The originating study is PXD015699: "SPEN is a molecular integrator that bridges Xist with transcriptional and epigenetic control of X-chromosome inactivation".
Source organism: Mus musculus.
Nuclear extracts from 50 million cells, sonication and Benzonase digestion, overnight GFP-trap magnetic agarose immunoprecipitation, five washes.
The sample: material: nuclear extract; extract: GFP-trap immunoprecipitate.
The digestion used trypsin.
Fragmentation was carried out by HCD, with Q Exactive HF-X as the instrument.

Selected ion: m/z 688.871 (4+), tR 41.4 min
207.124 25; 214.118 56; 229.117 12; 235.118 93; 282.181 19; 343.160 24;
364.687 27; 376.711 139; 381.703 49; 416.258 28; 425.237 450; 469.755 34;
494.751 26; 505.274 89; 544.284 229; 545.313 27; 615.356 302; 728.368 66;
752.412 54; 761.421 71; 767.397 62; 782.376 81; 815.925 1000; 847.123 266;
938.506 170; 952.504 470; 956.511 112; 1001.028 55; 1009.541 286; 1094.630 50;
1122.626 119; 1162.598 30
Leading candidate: GGVEQTRLPAIPTNRPSEPHAQLQR 0.99
PTMs: none; Matched intensity: 96%; Cleavages seen: 14 of 24; From protein: Msx2-interacting protein (Spen, Q62504); Location: 3377-3401; Taxon: Mus musculus; Neutral mass: 2751.455 Da; Order taken from the database: G1-V3, T6-R7, T13-R15, P16-E18, A21-Q22, L23-R25
Assigned peaks:
- 207.12: internal PH-CO
- 214.12: b3
- 229.12: internal VE
- 235.12: internal PH
- 282.18: internal LPA
- 343.16: b4
- 364.69: b7++
- 376.71: y6++
- 416.26: y3
- 425.24: y7++
- 469.76: b9++
- 505.27: b10++
- 544.28: y14+++
- 615.36: y5
- 728.37: b7
- 752.41: y6
- 761.42: y20+++
- 767.40: y13++
- 815.93: y14++
- 847.12: y22+++
- 938.51: b9
- 952.50: b18++
- 956.51: y17++
- 1001.03: b19++
- 1009.54: b10
- 1094.63: a11
- 1122.63: b11
- 1162.60: y10